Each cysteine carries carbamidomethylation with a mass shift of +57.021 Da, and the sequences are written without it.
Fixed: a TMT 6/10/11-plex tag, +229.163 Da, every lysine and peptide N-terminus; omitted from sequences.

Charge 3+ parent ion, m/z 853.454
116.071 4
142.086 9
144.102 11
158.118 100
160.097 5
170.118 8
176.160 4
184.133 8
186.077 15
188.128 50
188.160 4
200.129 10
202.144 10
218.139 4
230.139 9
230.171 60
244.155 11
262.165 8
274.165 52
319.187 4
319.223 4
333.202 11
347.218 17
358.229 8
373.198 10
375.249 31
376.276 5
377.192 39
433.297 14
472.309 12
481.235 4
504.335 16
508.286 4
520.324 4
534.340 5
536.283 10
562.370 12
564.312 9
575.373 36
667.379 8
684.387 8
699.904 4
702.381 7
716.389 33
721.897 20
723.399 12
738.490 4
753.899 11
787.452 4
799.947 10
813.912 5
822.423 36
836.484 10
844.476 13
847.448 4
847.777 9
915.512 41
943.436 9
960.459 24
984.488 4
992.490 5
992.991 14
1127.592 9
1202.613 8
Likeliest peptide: QRSDEDNKPDAGPDAAGK
P(correct): 99%
Formula: C98[13C]12H179N28[15N]3O38 | Calculated mass: 2557.3341 Da | Share of listed intensity explained: 38% | From protein: A-kinase anchor protein 12 (Akap12, Q9WTQ5)
Ion assignments:
376.276	y1
433.297	y2
504.335	y3
575.373	y4
787.452	y6
844.476	y7
915.512	y8
1127.592	y10
799.947	y12^2+
358.229	b1
716.389	b4
960.459	b6
822.423	b10^2+
992.490	b14^2+
244.155	y3-NH3^2+
943.436	b6-NH3
813.912	b10-NH3^2+
847.448	precursor-H2O^3+
847.777	precursor-NH3^3+
684.387	internal-DNKP
230.171	cleaved tag

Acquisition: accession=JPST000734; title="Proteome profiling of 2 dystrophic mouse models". Taxon: Mus musculus. Sample details: strain: C57BL/6 background; material: tibialis anterior muscle; health: mixed: healthy and Duchenne muscular dystrophy models; time: 16 weeks of age; multiplexed genotypes: wild type, mdx, mdx52 (3 mice each); fraction: IEF fraction 36. Protein cleavage by trypsin. The mass spectrometer used was Q Exactive, with HCD as the fragmentation method.